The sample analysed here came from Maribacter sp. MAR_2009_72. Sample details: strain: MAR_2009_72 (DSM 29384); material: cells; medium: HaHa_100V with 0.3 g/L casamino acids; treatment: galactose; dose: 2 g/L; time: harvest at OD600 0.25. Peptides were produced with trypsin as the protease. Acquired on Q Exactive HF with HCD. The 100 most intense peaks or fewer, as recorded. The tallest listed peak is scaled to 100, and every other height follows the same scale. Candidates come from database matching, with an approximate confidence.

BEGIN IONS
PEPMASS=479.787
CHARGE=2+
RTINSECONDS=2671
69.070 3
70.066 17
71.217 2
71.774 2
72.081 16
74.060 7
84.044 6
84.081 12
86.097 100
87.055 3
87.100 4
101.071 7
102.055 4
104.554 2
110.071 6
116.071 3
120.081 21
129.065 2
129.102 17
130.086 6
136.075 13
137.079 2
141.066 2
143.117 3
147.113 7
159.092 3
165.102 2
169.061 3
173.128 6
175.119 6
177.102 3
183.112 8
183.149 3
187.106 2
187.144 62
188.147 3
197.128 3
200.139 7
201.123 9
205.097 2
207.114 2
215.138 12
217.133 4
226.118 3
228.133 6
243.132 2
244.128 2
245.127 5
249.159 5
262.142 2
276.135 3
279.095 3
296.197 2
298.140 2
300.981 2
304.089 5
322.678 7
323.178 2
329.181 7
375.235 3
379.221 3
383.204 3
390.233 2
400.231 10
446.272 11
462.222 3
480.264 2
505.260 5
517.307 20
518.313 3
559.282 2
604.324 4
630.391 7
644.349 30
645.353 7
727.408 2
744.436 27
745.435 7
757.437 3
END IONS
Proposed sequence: TINLAALSR
Posterior probability: 0.99
Molecular formula: C41H75N13O13; Share of listed intensity explained: 53%; Observed mass: 957.559 Da; Residues whose order the peaks leave open: T1-I2, L7-S8
Fragment matches:
Imm-L/I: 86.097
a2: 187.144
y7: 744.436
y5: 517.307
b2: 215.138
y4: 446.272
internal LS: 201.123
internal LS-H2O: 183.112
internal IN-CO: 200.139
y7+i: 745.435
a1: 74.060
b3: 329.181
y6: 630.391
internal IN: 228.133
y1: 175.119
internal LS-CO: 173.128
y2-NH3: 245.127
Imm-L/I+i: 87.100
Imm-N: 87.055
y3: 375.235
b2-H2O: 197.128
y5+i: 518.313
a2+i: 188.147
y7-NH3: 727.408